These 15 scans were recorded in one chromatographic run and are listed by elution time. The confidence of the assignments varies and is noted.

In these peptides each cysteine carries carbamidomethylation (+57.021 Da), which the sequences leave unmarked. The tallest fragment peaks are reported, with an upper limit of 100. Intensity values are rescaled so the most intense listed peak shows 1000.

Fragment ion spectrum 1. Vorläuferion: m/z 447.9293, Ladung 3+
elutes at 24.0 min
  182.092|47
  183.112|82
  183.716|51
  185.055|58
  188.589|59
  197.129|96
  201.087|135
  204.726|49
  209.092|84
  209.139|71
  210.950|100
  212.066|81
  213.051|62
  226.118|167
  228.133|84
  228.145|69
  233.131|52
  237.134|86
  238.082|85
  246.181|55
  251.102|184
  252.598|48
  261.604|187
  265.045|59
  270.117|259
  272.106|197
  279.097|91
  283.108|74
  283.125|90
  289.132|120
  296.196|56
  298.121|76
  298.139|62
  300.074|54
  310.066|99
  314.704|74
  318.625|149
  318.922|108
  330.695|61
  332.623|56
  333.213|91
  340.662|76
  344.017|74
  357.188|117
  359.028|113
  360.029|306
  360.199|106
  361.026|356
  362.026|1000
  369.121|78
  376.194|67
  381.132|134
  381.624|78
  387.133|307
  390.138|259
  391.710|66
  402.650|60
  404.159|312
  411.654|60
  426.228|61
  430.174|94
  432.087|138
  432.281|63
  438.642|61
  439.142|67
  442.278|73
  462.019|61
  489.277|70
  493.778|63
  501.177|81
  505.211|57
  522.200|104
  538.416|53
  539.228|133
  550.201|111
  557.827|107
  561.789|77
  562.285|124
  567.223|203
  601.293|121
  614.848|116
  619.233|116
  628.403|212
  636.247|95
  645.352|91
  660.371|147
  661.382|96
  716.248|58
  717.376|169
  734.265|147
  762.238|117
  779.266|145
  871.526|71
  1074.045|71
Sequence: unassigned

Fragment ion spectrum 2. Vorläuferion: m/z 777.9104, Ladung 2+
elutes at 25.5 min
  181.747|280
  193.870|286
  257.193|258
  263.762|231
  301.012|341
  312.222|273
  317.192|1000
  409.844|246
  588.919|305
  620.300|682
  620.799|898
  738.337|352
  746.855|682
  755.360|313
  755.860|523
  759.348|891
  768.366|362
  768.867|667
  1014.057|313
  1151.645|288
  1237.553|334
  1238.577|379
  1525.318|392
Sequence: none found

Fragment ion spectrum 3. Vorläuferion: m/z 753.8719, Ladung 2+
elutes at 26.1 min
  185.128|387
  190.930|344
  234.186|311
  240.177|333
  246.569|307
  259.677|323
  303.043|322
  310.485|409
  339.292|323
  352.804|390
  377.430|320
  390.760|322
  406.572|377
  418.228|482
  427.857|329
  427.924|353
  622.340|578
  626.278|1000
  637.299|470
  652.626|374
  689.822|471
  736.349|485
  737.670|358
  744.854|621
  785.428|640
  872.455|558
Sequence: none found

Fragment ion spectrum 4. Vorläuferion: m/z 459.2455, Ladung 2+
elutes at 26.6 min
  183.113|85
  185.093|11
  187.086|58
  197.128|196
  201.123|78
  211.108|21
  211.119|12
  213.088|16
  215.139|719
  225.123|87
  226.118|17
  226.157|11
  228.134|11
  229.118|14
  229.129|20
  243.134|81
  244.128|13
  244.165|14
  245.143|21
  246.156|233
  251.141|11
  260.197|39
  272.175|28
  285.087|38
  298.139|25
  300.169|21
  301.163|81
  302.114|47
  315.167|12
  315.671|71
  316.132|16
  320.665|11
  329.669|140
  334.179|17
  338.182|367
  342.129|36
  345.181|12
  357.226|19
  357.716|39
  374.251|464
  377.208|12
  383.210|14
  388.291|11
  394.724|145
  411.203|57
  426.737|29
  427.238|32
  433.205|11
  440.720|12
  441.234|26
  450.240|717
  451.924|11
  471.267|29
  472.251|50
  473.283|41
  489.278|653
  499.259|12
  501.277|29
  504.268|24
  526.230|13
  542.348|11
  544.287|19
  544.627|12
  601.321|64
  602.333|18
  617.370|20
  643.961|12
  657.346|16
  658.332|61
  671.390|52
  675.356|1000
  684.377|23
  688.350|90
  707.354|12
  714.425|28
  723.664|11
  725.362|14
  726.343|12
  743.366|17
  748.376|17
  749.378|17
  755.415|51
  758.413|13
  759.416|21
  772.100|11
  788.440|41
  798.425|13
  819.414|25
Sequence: ELWDKAR - 95%
Fragment assignments: 246.156 (y2); 374.251 (y3); 489.278 (y4); 245.143 (y4++); 675.356 (y5); 338.182 (y5++); 788.440 (y6); 394.724 (y6++); 243.134 (b2); 743.366 (b6); 229.129 (y2-NH3); 357.226 (y3-NH3); 471.267 (y4-H2O); 472.251 (y4-NH3); 657.346 (y5-H2O); 658.332 (y5-NH3); 329.669 (y5-NH3++); 225.123 (b2-H2O); 411.203 (b3-H2O); 526.230 (b4-H2O); 725.362 (b6-H2O); 726.343 (b6-NH3); 215.139 (a2); 450.240 (parent-H2O++); 244.128 (int. DK); 272.175 (int. LW-CO); 300.169 (int. LW); 302.114 (int. WD); 315.167 (int. DKA)

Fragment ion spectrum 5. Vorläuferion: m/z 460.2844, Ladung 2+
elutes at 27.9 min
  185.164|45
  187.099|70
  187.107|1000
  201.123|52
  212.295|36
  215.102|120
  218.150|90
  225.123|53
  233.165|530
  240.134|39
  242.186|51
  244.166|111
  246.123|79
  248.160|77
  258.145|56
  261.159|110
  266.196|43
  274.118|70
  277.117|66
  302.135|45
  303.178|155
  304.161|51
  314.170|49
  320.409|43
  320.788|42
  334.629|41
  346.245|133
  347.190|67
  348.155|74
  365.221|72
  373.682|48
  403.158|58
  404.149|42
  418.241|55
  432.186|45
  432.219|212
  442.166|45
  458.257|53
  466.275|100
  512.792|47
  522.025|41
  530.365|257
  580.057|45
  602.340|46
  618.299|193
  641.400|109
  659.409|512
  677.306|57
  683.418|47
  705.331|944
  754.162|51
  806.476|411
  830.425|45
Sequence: IFEAIKAK - 85%
Fragment assignments: 218.150 (y2); 346.245 (y3); 530.365 (y5); 659.409 (y6); 806.476 (y7); 261.159 (b2); 201.123 (y2-NH3); 641.400 (y6-H2O); 233.165 (a2); 314.170 (int. EAI); 348.155 (int. FEA)

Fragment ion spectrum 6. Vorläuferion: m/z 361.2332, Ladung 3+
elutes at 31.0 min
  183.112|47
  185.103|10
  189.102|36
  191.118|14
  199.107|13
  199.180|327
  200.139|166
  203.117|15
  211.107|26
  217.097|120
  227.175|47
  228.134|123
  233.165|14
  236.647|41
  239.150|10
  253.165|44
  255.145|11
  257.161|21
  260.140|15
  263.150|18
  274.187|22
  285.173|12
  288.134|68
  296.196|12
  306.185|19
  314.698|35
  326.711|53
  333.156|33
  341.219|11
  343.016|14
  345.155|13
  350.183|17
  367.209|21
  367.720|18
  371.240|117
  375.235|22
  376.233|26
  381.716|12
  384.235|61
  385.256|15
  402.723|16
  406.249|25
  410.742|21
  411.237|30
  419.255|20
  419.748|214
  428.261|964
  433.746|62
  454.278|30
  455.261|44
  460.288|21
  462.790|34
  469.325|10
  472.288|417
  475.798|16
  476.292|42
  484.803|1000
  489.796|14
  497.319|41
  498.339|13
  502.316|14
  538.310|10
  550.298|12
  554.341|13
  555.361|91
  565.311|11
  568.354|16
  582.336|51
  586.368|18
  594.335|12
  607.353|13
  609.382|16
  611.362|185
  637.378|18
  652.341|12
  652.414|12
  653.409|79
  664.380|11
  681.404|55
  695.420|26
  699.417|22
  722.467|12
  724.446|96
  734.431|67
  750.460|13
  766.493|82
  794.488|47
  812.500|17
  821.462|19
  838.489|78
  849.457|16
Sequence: LLNIRPTVR - 98%
Fragment assignments: 274.187 (y2); 375.235 (y3); 472.288 (y4); 236.647 (y4++); 314.698 (y5++); 371.240 (y6++); 428.261 (y7++); 484.803 (y8++); 227.175 (b2); 341.219 (b3); 257.161 (y2-NH3); 454.278 (y4-H2O); 455.261 (y4-NH3); 228.134 (y4-NH3++); 611.362 (y5-NH3); 306.185 (y5-NH3++); 724.446 (y6-NH3); 838.489 (y7-NH3); 419.255 (y7-H2O++); 419.748 (y7-NH3++); 475.798 (y8-H2O++); 476.292 (y8-NH3++); 199.180 (a2); 199.107 (int. PT); 384.235 (int. NIR); 497.319 (int. LNIR)

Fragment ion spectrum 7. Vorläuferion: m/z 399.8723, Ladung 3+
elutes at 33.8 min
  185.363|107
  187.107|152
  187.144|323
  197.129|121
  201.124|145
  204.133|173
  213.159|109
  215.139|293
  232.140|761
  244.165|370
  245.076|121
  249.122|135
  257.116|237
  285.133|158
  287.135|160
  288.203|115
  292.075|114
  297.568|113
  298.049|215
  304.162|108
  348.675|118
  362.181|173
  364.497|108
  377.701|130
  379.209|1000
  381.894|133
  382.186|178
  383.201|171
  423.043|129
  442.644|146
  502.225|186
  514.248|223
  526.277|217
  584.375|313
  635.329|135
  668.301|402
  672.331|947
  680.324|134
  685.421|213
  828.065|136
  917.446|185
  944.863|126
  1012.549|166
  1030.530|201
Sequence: GIRTEDFFGR - 80%
Fragment assignments: 232.140 (y2); 379.209 (y3); 526.277 (y4); 514.248 (y8++); 672.331 (b6); 362.181 (y3-NH3); 502.225 (int. RTED)

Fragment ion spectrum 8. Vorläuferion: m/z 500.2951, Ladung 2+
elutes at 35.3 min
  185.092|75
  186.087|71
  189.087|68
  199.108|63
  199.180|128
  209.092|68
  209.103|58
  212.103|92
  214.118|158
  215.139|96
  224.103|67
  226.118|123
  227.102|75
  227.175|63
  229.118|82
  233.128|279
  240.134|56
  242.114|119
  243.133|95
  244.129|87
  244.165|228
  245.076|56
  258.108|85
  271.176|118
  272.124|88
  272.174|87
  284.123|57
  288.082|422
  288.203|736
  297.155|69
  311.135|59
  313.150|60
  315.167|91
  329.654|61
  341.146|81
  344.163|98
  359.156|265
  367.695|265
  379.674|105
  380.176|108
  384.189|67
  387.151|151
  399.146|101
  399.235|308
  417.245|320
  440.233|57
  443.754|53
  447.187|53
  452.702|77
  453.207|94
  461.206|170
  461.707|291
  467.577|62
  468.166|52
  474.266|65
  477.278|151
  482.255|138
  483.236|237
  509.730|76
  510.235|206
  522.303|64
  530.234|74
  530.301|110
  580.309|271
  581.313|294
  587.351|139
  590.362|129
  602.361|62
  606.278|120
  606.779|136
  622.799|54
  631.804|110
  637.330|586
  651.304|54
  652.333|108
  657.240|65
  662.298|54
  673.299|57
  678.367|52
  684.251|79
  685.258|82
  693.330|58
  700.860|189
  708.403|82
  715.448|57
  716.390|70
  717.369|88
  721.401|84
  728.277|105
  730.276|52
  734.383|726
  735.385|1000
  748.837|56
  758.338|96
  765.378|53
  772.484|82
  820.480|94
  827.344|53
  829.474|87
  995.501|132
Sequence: VALELTTPR - 80%
Fragment assignments: 272.174 (y2); 474.266 (y4); 587.351 (y5); 716.390 (y6); 829.474 (y7)

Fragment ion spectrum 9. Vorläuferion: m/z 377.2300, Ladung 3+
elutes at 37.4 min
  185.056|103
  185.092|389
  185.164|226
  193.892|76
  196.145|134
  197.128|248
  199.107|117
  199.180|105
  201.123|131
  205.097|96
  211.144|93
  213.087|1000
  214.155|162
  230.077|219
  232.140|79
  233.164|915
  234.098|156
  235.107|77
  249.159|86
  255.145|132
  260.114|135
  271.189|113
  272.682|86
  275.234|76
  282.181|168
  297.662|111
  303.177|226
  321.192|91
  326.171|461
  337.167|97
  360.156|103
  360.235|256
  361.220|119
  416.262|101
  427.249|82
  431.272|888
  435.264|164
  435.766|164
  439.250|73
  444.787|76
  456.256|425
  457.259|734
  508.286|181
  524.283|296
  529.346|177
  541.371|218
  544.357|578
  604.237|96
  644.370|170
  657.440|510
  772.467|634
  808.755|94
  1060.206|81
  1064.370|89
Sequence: FLPDLIAGRK - 95%
Fragment assignments: 360.235 (y3); 431.272 (y4); 544.357 (y5); 272.682 (y5++); 657.440 (y6); 772.467 (y7); 435.264 (y8++); 233.164 (a2); 326.171 (int. LPD); 435.766 (y8++ isotope)

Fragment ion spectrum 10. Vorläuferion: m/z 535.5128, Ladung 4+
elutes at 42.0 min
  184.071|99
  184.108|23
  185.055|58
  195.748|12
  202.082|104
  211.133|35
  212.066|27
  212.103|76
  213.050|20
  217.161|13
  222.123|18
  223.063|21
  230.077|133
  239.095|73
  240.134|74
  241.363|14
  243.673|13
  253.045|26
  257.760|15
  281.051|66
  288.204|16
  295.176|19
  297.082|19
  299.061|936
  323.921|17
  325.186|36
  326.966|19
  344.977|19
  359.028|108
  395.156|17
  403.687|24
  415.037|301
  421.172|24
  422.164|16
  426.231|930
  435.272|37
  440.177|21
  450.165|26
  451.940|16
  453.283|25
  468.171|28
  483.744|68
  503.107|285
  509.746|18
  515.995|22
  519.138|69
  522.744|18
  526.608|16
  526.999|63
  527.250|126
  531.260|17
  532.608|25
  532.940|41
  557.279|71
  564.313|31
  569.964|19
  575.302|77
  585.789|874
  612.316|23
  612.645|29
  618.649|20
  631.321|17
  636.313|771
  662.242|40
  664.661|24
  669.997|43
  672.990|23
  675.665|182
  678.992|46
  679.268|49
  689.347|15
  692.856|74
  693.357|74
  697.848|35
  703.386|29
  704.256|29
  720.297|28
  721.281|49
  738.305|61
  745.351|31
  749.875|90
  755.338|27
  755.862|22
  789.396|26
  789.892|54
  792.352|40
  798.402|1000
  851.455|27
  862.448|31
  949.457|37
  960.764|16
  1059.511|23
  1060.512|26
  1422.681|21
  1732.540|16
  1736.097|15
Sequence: NNGEKPNITGFDMREFLR as its M+1 isotope - 90%
Fragment assignments: 288.204 (y2); 435.272 (y3); 564.313 (y4); 851.455 (y6); 426.231 (y6++); 483.744 (y7++); 557.279 (y8++); 585.789 (y9++); 636.313 (y10++); 692.856 (y11++); 749.875 (y12++); 798.402 (y13++); 532.608 (y13+++); 862.448 (y14++); 575.302 (y14+++); 703.386 (y5-NH3); 949.457 (y7-NH3); 789.396 (y13-H2O++); 789.892 (y13-NH3++); 212.066 (b2-NH3); 184.108 (int. PN-CO); 212.103 (int. PN); 325.186 (int. PNI); 421.172 (int. TGFD); 453.283 (int. KPNI); 532.940 (y13+++ isotope); 693.357 (y11++ isotope)

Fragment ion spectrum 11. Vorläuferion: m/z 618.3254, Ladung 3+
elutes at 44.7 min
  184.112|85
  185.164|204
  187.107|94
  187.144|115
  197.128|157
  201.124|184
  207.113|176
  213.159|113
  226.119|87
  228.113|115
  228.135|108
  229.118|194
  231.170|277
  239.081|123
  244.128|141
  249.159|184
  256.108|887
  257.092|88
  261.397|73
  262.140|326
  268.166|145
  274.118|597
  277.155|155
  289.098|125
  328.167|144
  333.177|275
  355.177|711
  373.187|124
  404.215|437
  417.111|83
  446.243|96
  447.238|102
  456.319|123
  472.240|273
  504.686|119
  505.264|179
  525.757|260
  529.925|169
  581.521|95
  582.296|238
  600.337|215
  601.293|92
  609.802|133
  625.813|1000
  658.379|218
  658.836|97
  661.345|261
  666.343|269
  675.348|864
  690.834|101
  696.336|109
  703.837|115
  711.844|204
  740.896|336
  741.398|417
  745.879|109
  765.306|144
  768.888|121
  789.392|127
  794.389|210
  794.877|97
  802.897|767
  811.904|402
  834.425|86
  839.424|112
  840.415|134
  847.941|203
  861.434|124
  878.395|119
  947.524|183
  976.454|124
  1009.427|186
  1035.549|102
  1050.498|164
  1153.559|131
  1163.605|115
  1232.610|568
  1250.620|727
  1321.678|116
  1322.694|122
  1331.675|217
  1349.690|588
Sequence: WSVPGYKERFGDLSVL - 90%
Fragment assignments: 231.170 (y2); 1035.549 (y9); 740.896 (y13++); 274.118 (b2); 373.187 (b3); 1250.620 (b10); 625.813 (b10++); 711.844 (b12++); 811.904 (b14++); 861.434 (b15++); 213.159 (y2-H2O); 256.108 (b2-H2O); 355.177 (b3-H2O); 1232.610 (b10-H2O); 802.897 (b14-H2O++); 446.243 (int. PGYK); 741.398 (y13++ isotope)

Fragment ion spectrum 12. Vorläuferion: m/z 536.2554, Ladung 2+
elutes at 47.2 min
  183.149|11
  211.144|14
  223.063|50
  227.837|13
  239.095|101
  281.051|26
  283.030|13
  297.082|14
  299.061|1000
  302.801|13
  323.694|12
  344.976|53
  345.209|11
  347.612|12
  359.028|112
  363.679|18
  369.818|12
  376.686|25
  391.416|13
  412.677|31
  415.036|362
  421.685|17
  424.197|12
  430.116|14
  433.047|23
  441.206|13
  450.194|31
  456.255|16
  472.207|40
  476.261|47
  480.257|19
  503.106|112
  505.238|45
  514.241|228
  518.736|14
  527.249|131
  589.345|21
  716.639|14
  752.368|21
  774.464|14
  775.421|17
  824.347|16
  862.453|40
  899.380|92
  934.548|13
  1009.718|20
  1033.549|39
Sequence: unidentified

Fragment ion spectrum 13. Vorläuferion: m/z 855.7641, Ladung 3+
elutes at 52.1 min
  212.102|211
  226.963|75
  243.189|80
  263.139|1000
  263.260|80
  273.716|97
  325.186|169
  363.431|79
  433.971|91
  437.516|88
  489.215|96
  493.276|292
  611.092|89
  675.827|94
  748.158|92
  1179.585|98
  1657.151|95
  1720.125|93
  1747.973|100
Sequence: none found

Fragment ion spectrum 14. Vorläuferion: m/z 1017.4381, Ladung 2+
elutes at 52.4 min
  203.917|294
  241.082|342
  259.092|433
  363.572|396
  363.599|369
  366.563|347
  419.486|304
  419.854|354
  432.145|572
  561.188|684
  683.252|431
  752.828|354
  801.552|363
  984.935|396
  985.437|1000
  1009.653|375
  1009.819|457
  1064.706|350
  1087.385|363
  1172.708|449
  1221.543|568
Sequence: unknown

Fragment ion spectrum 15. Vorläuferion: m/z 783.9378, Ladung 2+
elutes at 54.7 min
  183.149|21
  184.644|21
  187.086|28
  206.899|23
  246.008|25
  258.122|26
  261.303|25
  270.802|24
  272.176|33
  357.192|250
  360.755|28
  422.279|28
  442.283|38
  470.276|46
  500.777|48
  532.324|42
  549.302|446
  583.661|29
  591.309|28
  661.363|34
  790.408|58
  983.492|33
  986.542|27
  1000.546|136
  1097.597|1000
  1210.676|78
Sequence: no peptide assigned

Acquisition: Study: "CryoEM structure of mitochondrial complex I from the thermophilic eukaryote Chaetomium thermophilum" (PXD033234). Biological source: Thermochaetoides thermophila. Mitochondrial complex I was purified from the thermophilic fungus Chaetomium thermophilum for a cryo-EM structure study. A single proteomic run checks the protein composition of the purified complex. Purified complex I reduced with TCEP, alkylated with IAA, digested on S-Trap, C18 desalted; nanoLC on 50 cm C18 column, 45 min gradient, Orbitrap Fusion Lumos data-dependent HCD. Sample conditions: material: purified mitochondrial complex I. Cleavage enzyme: trypsin. Instrument = Orbitrap Fusion Lumos; fragmentation = HCD.